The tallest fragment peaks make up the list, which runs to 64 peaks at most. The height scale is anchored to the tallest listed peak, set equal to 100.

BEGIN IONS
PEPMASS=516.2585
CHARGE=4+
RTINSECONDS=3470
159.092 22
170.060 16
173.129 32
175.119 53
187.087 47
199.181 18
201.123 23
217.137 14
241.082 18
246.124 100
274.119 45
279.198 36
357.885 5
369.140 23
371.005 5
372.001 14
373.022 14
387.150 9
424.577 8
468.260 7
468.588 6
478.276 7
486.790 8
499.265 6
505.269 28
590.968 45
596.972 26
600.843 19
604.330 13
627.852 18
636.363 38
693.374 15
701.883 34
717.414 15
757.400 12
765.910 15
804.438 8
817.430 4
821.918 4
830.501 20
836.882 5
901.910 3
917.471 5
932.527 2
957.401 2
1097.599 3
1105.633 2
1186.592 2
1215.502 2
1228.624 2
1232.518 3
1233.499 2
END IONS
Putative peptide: SWEEQMAEVGRSDLIRR
Probability: 99%
Mods: none | Error: -0.6 ppm | Share of listed intensity explained: 57% | Cleavages seen: 9 of 16 | From protein: Transcription factor A, mitochondrial (Tfam, P40630) | Protein's organism: Mus musculus | Order not fixed by the main ion series: S1-W2, G10-D13, L14-R16
Identified fragments: W immonium = 159.092 | y1 = 175.119 | a2 = 246.124 | b2 = 274.119 | y4²⁺ = 279.198 | y9³⁺ = 357.885 | internal EEQ-H2O = 369.140 | internal EEQ = 387.150 | y11³⁺ = 424.577 | y12³⁺ = 468.260 | y8-NH3²⁺ = 478.276 | y8²⁺ = 486.790 | y15³⁺ = 596.972 | y10²⁺ = 600.843 | y11-NH3²⁺ = 627.852 | y11²⁺ = 636.363 | y12-NH3²⁺ = 693.374 | y12²⁺ = 701.883 | y13-NH3²⁺ = 757.400 | y13²⁺ = 765.910 | y14-NH3²⁺ = 821.918

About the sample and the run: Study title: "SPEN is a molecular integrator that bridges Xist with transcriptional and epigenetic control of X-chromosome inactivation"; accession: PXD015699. Source species: Mus musculus. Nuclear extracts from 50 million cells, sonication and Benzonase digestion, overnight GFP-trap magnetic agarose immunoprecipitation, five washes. Recorded for this sample: material: nuclear extract; extract: GFP-trap immunoprecipitate. Protease: trypsin. Acquisition: HCD on Q Exactive HF-X.